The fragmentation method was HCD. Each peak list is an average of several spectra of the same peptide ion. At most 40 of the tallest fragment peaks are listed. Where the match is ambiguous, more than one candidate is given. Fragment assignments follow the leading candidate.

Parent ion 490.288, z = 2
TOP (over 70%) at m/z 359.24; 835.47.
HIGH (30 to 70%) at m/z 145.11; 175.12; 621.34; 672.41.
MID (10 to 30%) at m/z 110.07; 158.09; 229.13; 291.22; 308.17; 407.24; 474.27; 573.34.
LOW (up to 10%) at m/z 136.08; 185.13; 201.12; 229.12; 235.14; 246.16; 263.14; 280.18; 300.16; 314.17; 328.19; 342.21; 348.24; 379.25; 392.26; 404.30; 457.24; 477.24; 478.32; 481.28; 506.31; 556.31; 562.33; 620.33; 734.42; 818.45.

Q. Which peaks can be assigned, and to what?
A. immonium Y 136.08, tag ion 145.11, y1-NH3 158.09, y1 175.12, int(IA) 185.13, int(DI-CO) 201.12, int(DI) 229.12, y2-NH3 229.13, y2 246.16, a1 280.18, int(DIA) 300.16, b1 308.17, int(VVD) 314.17, int(VDI) 328.19, y3-NH3 342.21, y3 359.24, a2 379.25, b2 407.24, y4-NH3 457.24, y4 474.27, a3 478.32, precursor-H2O^2+ 481.28, b3 506.31, y5-NH3 556.31, y5 573.34, b4 621.34, y6 672.41, b5 734.42

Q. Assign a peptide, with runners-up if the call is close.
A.
1) [iTRAQ4plex]-YVVDIAR (confidence 99%)